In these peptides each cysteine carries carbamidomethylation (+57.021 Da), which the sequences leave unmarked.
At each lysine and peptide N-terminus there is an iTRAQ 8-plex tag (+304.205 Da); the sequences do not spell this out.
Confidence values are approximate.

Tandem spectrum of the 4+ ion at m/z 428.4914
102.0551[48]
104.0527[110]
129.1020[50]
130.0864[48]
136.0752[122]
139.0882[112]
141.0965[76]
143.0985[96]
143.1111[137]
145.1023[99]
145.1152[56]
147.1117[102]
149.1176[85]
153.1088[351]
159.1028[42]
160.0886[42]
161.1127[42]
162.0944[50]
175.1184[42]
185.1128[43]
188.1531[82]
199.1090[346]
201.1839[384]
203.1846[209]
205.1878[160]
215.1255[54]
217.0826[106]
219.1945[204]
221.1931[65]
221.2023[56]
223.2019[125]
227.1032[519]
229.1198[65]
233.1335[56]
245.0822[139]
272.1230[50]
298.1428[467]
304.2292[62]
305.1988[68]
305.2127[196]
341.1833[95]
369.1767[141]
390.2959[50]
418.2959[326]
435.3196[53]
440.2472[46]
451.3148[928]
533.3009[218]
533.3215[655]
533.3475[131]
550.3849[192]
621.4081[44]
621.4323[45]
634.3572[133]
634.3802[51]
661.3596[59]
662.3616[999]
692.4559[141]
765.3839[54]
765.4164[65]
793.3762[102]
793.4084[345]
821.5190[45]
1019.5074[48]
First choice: IDEMPEAAVK [99%]
Error: -6.9 ppm; Intensity explained: 43%; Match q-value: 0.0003; From protein: PWWP domain-containing protein (HDGF, A0ABI7X5Q9); Residues: 73-82; Organism: Felis catus; Order taken from the database: none
What each peak is: 102.0551: imm E; 104.0527: imm M; 272.1230: internal EAA; 305.2127: whole tag; 369.1767: internal PEAA; 390.2959: a1+; 418.2959: b1+; 451.3148: y1+; 533.3215: b2+; 550.3849: y2+; 621.4323: y3+; 634.3802: a3+; 662.3616: b3+; 692.4559: y4+; 793.4084: b4+; 821.5190: y5+; 1019.5074: b6+

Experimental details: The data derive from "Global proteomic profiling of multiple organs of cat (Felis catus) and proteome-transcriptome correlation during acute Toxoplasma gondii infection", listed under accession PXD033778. Origin (species): Felis catus. The sample: time: 7 days post-infection. The sample was digested using trypsin. Acquisition instrument: TripleTOF 5600.